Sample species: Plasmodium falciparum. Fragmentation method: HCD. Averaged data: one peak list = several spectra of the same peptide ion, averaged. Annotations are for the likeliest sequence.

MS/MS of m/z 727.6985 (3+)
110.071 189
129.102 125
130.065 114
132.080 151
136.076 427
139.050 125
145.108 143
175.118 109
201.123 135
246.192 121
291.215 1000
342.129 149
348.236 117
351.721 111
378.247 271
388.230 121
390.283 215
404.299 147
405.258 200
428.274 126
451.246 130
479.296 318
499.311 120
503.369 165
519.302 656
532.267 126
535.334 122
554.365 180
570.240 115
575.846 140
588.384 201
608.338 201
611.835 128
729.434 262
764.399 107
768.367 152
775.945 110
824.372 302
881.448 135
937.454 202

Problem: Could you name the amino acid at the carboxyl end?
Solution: Lysine, written K.

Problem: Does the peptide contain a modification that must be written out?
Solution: Yes, list an iTRAQ 4-plex tag on the N-terminus, carbamidomethylation on C3, carbamidomethylation on C11 and an iTRAQ 4-plex tag on K15.

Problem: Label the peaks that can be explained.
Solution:
291.215 y1 +K(+144.10)
378.247 y2 +S
479.296 y3 +T
608.338 y4 +E
768.367 y5 +C(+57.02)
881.448 y6 +L
532.267 b3 +(+144.10)-NLC(+57.02)
824.372 b5 +YE
937.454 b6 +I
136.076 Imm-Y
145.108 intact tag

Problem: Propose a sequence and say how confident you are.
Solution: (+144.10)-NLC(+57.02)YEIYTVLC(+57.02)ETSK(+144.10) [99%]

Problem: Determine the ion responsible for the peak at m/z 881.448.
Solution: The ion y6 gives the peak at m/z 881.448; it corresponds to the last 6 residues (LCETSK), charge 1+.

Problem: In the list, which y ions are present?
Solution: y1, y2, y3, y4, y5 and y6.

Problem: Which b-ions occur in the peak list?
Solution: b3, b5 and b6.